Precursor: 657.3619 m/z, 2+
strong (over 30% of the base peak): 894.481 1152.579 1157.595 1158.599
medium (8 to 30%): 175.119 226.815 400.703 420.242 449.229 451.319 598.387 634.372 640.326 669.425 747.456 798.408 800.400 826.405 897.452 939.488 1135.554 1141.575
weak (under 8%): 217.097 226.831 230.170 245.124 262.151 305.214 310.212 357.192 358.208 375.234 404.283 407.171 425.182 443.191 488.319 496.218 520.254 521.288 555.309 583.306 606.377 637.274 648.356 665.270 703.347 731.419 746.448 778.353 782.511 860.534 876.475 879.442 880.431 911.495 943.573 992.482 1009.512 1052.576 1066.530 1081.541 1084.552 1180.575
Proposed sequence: (+304.21)-DYGWILSR
Confidence: confident, 99%
Molecular formula: C55[13C]7H93N13[15N]2O16
Theoretical neutral mass: 1312.7100 Da
Mass error: -0.6 ppm
Matched intensity: 37%
Cleavages seen: 7 of 7
Taxon: Bdellovibrio bacteriovorus
Neutral mass: 1312.709 Da
Ion assignments:
894.481	y7
826.405	b4
420.242	b1
939.488	b5
640.326	b3
175.119	y1
798.408	a4
731.419	y6
648.356	prec-H2O++
245.124	y2-NH3
358.208	y3-NH3
407.171	internal YGW
375.234	y3
262.151	y2
1052.576	b6
911.495	a5
583.306	b2
520.254	internal YGWI
488.319	y4
305.214	intact tag
357.192	internal GWI
876.475	y7-H2O
555.309	a2
Probable co-eluting peptide: (+304.21)-ESILLTIPPGSQAGQR [z=3] - b2 521.288, b3 634.372, y7 703.347, b4 747.456, y8 800.400, y9 897.452

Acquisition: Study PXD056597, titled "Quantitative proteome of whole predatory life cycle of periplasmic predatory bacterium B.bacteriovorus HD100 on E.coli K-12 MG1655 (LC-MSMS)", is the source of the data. This sample is of Bdellovibrio bacteriovorus HD100 origin. Recorded for this sample: strain: HD100 and K-12 MG1655; material: cell pellet; genotype: wild type; medium: Ca/HEPES buffer. Proteolytic enzyme: trypsin. Tandem mass spectra were obtained on Orbitrap Fusion Lumos.